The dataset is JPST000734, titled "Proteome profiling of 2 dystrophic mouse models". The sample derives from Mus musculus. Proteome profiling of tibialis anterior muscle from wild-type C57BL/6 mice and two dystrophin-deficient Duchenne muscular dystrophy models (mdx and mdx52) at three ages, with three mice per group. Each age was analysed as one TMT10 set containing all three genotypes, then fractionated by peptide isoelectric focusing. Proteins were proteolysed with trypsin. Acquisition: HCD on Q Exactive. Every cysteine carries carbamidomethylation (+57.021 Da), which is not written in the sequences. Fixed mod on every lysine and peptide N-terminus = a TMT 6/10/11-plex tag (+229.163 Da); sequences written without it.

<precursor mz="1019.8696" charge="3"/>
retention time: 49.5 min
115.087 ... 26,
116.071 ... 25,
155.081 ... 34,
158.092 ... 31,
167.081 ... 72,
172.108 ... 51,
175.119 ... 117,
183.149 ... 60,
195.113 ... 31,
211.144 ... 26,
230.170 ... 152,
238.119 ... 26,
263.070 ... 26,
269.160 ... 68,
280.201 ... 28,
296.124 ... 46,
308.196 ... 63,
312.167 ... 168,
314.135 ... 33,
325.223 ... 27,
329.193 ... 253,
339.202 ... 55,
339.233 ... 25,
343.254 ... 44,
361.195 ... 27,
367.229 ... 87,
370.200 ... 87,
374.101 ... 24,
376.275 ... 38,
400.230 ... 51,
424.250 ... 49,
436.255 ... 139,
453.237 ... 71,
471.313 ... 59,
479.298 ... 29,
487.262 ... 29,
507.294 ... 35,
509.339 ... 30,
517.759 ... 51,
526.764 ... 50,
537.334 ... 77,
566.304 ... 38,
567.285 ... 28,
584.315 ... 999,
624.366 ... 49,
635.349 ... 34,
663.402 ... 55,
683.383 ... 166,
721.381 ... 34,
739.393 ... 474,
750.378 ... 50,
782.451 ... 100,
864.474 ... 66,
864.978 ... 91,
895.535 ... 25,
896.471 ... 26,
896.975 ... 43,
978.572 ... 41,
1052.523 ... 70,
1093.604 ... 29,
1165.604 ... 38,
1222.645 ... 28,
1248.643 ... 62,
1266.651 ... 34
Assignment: HGLSDPSEITPPIQAQDM[+15.9949]IVVPSAPGR, probability 99%
PTMs: oxidation on M18
Chemical formula: C130[13C]4H218N35[15N]O43S
Explained intensity: 87%
From protein: Myomesin 2 (Myom2, Q14BI5)
Location: 591-617
Species: Mus musculus
Stretches of unproven order: P6-E8, P11-M18, P25-G26
Matched peaks:
115.087 ... 26 [n/a],
116.071 ... 25 [n/a],
155.081 ... 34 [int(PG)],
158.092 ... 31 [y1-NH3],
167.081 ... 72 [n/a],
172.108 ... 51 [n/a],
175.119 ... 117 [y1],
183.149 ... 60 [int(PI-CO)],
195.113 ... 31 [int(PP)],
211.144 ... 26 [int(PI)],
230.170 ... 152 [intact tag],
238.119 ... 26 [n/a],
263.070 ... 26 [int(DM[+15.9949])],
269.160 ... 68 [n/a],
280.201 ... 28 [n/a],
296.124 ... 46 [int(PSE-H2O)],
308.196 ... 63 [int(PPI)],
312.167 ... 168 [y3-NH3],
314.135 ... 33 [int(PSE)],
325.223 ... 27 [n/a],
329.193 ... 253 [y3],
339.202 ... 55 [int(PIQ)],
339.233 ... 25 [a1],
343.254 ... 44 [n/a],
361.195 ... 27 [b5-H2O²⁺],
367.229 ... 87 [b1],
370.200 ... 87 [b5²⁺],
374.101 ... 24 [n/a],
376.275 ... 38 [n/a],
400.230 ... 51 [y4],
424.250 ... 49 [b2],
436.255 ... 139 [int(PPIQ)],
453.237 ... 71 [b7-H2O²⁺],
471.313 ... 59 [n/a],
479.298 ... 29 [n/a],
487.262 ... 29 [y5],
507.294 ... 35 [int(PPIQA)],
509.339 ... 30 [a3],
517.759 ... 51 [b8-H2O²⁺],
526.764 ... 50 [b8²⁺],
537.334 ... 77 [b3],
566.304 ... 38 [y6-H2O],
567.285 ... 28 [y6-NH3],
584.315 ... 999 [y6],
624.366 ... 49 [b4],
635.349 ... 34 [int(PPIQAQ)],
663.402 ... 55 [n/a],
683.383 ... 166 [y7],
721.381 ... 34 [b5-H2O],
739.393 ... 474 [b5],
750.378 ... 50 [n/a],
782.451 ... 100 [y8],
864.474 ... 66 [y17-CH4SO²⁺],
864.978 ... 91 [y17-CH4SO²⁺ M+1],
895.535 ... 25 [y9],
896.471 ... 26 [y17²⁺],
896.975 ... 43 [y17²⁺ M+1],
978.572 ... 41 [y10-CH4SO],
1052.523 ... 70 [b8],
1093.604 ... 29 [y11-CH4SO],
1165.604 ... 38 [b9],
1222.645 ... 28 [n/a],
1248.643 ... 62 [b10-H2O],
1266.651 ... 34 [b10]